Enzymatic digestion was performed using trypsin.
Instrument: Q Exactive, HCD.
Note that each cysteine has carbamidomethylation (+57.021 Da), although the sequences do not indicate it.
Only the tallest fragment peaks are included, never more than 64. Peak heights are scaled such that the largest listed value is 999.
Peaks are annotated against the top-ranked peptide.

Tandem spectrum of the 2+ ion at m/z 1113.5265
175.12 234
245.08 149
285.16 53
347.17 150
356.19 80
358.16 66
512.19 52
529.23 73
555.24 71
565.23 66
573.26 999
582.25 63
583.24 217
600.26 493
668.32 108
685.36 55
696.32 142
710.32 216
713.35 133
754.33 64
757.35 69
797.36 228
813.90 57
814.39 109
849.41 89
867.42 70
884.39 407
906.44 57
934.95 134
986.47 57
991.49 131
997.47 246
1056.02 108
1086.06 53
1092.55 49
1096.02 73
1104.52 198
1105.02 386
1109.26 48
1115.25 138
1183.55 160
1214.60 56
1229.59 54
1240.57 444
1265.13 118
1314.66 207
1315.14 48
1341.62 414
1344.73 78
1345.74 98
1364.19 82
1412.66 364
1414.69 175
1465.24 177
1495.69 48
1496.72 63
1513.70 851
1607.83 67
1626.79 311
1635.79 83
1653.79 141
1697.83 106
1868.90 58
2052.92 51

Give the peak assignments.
{"y1 +R": 175.12, "y3 +GD": 347.17, "y5 +PE": 573.26, "y6 +H": 710.32, "y7 +S": 797.36, "y8 +S": 884.39, "y9 +L": 997.47, "y10 +W": 1183.55, "y11 +G": 1240.57, "y12 +T": 1341.62, "y13 +A": 1412.66, "y14 +T": 1513.70, "y14 2+": 757.35, "y15 +I": 1626.79, "y15 2+": 813.90, "y16 +A": 1697.83, "y16 2+": 849.41, "y17 2+ +N": 906.44, "y18 +G": 1868.90, "y18 2+": 934.95, "y19 2+ +L": 991.49, "y20 2+ +E": 1056.02, "b2 +DE": 245.08, "b3 +L": 358.16, "b5 +GN": 529.23, "b6 +A": 600.26, "b7 +I": 713.35, "b8 +T": 814.39, "b12": 1229.59, "b16": 1653.79, "y14-H2O": 1495.69, "b6-H2O": 582.25, "b6-NH3": 583.24, "b7-NH3": 696.32, "b9-H2O": 867.42, "b16-H2O": 1635.79, "a7": 685.36, "precursor-H2O 2+": 1104.52, "precursor-NH3 2+": 1105.02, "int(LGN)": 285.16, "int(LGNA)": 356.19}

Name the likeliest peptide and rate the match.
DELGNAITATGWLSSHPEGDR [almost certain]

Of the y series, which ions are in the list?
y1, y3, y5, y6, y7, y8, y9, y10, y11, y12, y13, y14, y15, y16, y17, y18, y19 and y20.

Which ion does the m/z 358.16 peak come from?
That peak, m/z 358.16, is b3: the first 3 residues (DEL), charge 1+.

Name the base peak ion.
At m/z 573.26: y5, corresponding to the last 5 residues (PEGDR), charge 1+.

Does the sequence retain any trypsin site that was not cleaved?
None present.